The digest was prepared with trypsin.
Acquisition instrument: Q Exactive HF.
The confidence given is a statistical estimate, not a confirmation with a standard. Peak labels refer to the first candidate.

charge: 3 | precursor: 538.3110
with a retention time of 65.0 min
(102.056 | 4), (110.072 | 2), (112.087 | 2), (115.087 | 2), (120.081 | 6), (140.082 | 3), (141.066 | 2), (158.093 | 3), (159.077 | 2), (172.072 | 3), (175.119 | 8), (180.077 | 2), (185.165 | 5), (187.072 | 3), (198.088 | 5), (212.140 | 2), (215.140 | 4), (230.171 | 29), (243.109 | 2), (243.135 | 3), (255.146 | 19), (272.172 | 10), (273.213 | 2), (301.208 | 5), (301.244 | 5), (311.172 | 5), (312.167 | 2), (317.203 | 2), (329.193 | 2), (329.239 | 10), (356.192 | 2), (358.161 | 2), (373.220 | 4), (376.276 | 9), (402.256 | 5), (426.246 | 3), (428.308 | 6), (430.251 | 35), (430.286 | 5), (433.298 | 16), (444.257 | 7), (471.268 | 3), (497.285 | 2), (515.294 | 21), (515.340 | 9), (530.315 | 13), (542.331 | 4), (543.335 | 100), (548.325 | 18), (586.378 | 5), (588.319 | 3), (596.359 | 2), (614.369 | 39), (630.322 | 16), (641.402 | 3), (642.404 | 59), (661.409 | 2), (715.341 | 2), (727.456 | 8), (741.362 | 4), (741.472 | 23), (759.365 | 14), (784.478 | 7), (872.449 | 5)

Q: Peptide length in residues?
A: The peptide is 13 residues long.

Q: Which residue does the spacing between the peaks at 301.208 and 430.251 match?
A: They sit 129.043 apart, and that matches glutamate (E) (residue mass 129.043).

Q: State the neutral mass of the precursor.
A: With 1.00728 as the proton mass, (m/z − 1.00728) × 3 = 1611.911 Da.

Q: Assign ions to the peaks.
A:
543.335: b(3)
642.404: b(4)
430.251: b(2)
230.171: intact tag
741.472: b(5)
515.294: y(5)
255.146: y(2)-NH3
630.322: y(6)
759.365: y(7)
272.172: y(2)
515.340: a(3)
175.119: y(1)
444.257: y(4)
872.449: y(8)
301.208: b(1)
402.256: a(2)
215.140: internal-EL-CO
373.220: y(3)
102.056: immonium E
158.093: y(1)-NH3
187.072: internal-DA
243.135: internal-EL
426.246: y(4)-H2O
356.192: y(3)-NH3
358.161: internal-IED
273.213: a(1)
112.087: immonium R-NH3
497.285: y(5)-H2O
159.077: internal-DA-CO

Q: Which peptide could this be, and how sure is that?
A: (+229.16)-AELVVIEDAATPR
Match confidence: secure
Other possibilities: none